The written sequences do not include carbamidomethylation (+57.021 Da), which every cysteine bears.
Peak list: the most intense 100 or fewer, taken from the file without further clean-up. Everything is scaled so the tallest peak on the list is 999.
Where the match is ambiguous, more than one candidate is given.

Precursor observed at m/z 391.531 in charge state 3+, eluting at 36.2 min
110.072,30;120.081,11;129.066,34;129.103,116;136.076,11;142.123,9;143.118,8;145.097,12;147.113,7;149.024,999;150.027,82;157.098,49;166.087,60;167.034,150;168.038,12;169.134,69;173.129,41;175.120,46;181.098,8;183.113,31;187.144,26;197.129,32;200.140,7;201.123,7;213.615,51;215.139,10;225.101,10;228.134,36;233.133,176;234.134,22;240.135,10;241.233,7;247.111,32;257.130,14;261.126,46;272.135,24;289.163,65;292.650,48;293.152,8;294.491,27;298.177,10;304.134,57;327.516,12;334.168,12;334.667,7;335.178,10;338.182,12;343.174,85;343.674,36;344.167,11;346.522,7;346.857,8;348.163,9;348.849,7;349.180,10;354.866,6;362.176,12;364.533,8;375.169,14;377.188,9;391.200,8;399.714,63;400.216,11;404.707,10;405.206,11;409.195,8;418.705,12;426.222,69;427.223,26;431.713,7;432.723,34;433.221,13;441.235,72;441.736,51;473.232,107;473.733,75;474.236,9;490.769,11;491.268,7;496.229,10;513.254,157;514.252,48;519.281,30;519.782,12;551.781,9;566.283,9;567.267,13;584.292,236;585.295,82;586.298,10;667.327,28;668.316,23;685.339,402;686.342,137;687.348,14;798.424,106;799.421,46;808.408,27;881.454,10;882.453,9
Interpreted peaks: imm H (110.072), b2 (129.066), internal-GV-CO (129.103), internal-GV (157.098), y1 (175.120), internal-IT-CO (187.144), internal-IT-H2O (197.129), a3 (200.140), y3 2+ (213.615), internal-IT (215.139), internal-SH (225.101), b3 (228.134), internal-M(ox)I-CO (233.133), internal-M(ox)I-CO M+1 (234.134), internal-VM(ox) (247.111), y4 2+ (257.130), internal-M(ox)I (261.126), y2-NH3 (272.135), y2 (289.163), y5 2+ (292.650), y5 2+ M+1 (293.152), internal-GVM(ox) (304.134), y6-H2O 2+ (334.168), y6-H2O 2+ M+1 (334.667), y6 2+ (343.174), y6 2+ M+1 (343.674), internal-M(ox)IT-H2O (344.167), y9 3+ (348.849), internal-M(ox)IT (362.176), b4 (375.169), y7 2+ (399.714), y7 2+ M+1 (400.216), y3-NH3 (409.195), y3 (426.222), y3 M+1 (427.223), y8-CH4SO 2+ (441.235), y8-CH4SO 2+ M+1 (441.736), y8 2+ (473.232), y8 2+ M+1 (473.733), y8 2+ M+2 (474.236), y4-NH3 (496.229), y4 (513.254), y4 M+1 (514.252), y5-H2O (566.283), y5-NH3 (567.267), y5 (584.292), y5 M+1 (585.295), y5 M+2 (586.298), y6-H2O (667.327), y6-NH3 (668.316), y6 (685.339), y6 M+1 (686.342), y6 M+2 (687.348), y7 (798.424), y7 M+1 (799.421)
Candidate: AGVM(ox)ITASHNR
Confidence: 90%
Matched intensity: 61%

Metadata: The sample under study is from Homo sapiens. How were the ions fragmented? By HCD.